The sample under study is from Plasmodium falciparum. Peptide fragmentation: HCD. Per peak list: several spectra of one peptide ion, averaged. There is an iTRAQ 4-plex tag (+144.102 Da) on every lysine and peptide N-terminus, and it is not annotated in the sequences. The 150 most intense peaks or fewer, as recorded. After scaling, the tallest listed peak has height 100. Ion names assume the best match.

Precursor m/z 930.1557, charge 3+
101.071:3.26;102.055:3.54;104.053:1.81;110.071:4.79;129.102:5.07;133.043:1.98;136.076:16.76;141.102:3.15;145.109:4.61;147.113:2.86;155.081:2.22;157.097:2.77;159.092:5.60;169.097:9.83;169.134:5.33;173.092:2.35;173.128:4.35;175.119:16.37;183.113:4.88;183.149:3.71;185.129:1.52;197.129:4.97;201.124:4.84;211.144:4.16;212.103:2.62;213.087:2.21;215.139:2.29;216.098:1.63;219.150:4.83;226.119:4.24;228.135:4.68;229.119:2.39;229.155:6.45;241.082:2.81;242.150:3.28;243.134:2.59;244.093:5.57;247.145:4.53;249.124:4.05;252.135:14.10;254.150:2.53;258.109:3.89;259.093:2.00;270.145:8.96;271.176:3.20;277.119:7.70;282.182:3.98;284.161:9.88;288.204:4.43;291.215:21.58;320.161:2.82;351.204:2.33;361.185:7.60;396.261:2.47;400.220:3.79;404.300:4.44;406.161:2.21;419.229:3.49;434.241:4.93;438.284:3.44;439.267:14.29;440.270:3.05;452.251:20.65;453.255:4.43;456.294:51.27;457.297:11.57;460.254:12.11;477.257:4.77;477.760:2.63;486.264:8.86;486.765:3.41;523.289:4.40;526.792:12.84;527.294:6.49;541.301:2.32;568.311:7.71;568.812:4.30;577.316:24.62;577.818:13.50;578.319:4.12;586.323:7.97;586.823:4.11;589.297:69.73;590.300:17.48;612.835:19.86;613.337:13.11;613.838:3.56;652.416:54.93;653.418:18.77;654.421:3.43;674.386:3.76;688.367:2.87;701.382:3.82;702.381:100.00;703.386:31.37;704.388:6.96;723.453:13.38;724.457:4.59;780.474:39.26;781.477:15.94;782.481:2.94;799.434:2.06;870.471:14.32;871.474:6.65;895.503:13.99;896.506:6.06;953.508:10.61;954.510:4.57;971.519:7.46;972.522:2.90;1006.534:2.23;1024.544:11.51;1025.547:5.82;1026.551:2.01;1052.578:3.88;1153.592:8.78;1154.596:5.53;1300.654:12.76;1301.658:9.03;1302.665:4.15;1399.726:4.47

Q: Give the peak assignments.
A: y1 = 175.119, y2 = 288.204, y4 = 456.294, y6 = 652.416, y7 = 723.453, y8 = 780.474, y9 = 895.503, y10 = 1024.544, y11 = 1153.592, y12 = 1300.654, y13 = 1399.726, b2 = 361.185, b3 = 460.254, b4 = 589.297, b5 = 702.381, b6 = 799.434, b7 = 870.471, b8 = 971.519, y2-17 = 271.176, y4-18 = 438.284, y4-17 = 439.267, y10-18 = 1006.534, b8-18 = 953.508, b9-18 = 1052.578, a5 = 674.386, PA-28 internal = 141.102, AT-18 internal = 155.081, PA internal = 169.097, PV-28 internal = 169.134, AT internal = 173.092, TV-28 internal = 173.128, TV-18 internal = 183.113, IP-28 internal = 183.149, AL internal = 185.129, PV internal = 197.129, TV internal = 201.124, IP internal = 211.144, EI-28 internal = 215.139, FV-28 internal = 219.150, GAP internal = 226.119, EV internal = 229.119, EE-18 internal = 241.082, EI internal = 243.134, DGA internal = 244.093, FV internal = 247.145, FE-28 internal = 249.124, PAT-18 internal = 252.135, EE internal = 259.093, PAT internal = 270.145, FE internal = 277.119, IPA internal = 282.182, TAF internal = 320.161, FEE internal = 406.161, VTAF internal = 419.229, PATVTA internal = 541.301, imm. E = 102.055, tag ion = 145.109, y4-17 13C = 440.270, y4 13C = 457.297, b4 13C = 590.300, y6 13C = 653.418, y6 13C2 = 654.421, b5 13C = 703.386, b5 13C2 = 704.388, y7 13C = 724.457, y8 13C = 781.477, y8 13C2 = 782.481, b7 13C = 871.474, y9 13C = 896.506, b8-18 13C = 954.510, b8 13C = 972.522, y10 13C = 1025.547, y10 13C2 = 1026.551, y11 13C = 1154.596, y12 13C = 1301.658, y12 13C2 = 1302.665

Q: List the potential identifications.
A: SEVEIPATVTAFVFEEDGAPVPALR (prob. 99%)

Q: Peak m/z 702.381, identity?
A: You are looking at b5 at m/z 702.381, which corresponds to the first 5 residues (SEVEI), charge 1+.

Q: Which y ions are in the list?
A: y1, y2, y4, y6, y7, y8, y9, y10, y11, y12 and y13.

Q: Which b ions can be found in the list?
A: b2, b3, b4, b5, b6, b7 and b8.